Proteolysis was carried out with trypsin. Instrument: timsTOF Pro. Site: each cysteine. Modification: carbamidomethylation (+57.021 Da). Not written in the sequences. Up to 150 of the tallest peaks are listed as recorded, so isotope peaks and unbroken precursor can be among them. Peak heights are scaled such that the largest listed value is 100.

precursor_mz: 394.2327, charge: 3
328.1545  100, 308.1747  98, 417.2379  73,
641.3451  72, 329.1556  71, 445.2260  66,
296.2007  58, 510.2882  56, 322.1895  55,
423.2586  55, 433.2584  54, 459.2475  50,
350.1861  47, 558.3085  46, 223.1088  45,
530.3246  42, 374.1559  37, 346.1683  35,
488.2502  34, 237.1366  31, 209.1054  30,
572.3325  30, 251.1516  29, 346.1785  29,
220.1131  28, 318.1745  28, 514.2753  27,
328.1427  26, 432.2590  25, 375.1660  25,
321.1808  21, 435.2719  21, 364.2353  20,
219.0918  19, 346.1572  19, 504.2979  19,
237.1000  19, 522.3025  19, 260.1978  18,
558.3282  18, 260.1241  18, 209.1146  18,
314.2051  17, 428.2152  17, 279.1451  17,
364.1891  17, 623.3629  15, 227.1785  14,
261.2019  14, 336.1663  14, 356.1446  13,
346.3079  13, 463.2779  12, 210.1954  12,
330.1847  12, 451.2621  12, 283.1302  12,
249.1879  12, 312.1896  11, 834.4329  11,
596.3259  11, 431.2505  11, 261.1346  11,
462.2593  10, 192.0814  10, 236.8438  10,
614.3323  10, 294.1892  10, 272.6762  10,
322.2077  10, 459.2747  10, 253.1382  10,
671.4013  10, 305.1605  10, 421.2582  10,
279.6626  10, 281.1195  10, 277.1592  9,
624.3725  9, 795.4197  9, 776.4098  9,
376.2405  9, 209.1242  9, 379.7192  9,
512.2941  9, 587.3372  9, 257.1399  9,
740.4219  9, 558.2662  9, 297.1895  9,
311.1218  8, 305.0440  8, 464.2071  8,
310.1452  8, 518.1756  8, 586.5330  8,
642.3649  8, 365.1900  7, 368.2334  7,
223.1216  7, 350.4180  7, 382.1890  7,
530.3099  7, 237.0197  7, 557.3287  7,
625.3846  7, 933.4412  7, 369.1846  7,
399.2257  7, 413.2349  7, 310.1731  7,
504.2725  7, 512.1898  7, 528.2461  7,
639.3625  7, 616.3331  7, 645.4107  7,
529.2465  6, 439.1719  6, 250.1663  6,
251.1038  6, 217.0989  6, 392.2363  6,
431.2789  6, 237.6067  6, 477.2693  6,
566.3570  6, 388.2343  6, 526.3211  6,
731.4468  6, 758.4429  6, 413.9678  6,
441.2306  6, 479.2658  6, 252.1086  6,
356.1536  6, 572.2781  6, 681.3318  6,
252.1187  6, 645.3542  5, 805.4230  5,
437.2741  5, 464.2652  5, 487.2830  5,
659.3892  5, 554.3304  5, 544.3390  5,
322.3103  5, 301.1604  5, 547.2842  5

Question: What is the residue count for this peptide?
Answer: The peptide has 10 residues.

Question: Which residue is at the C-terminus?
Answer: That is lysine (K).

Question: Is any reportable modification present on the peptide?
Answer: Modifications to report: none.

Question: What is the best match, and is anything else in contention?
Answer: VHAHIISYLK - confident

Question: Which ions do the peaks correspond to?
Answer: 308.1747 (b3) | 417.2379 (a4) | 445.2260 (b4) | 510.2882 (y4) | 423.2586 (y3) | 558.3085 (b5) | 530.3246 (a5) | 237.1366 (b2) | 260.1978 (y2) | 312.1896 (y5++) | 671.4013 (b6) | 279.6626 (b5++) | 379.7192 (b7++) | 740.4219 (b7-H2O) | 223.1216 (b4++) | 388.2343 (precursor-H2O+++) | 758.4429 (b7) | 464.2652 (y8-NH3++)

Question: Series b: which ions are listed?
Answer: b2, b3, b4, b5, b6 and b7.

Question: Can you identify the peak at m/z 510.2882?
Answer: The peak at m/z 510.2882 comes from y4, that is, the last 4 residues (SYLK), charge 1+.

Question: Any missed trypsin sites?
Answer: No missed cleavages.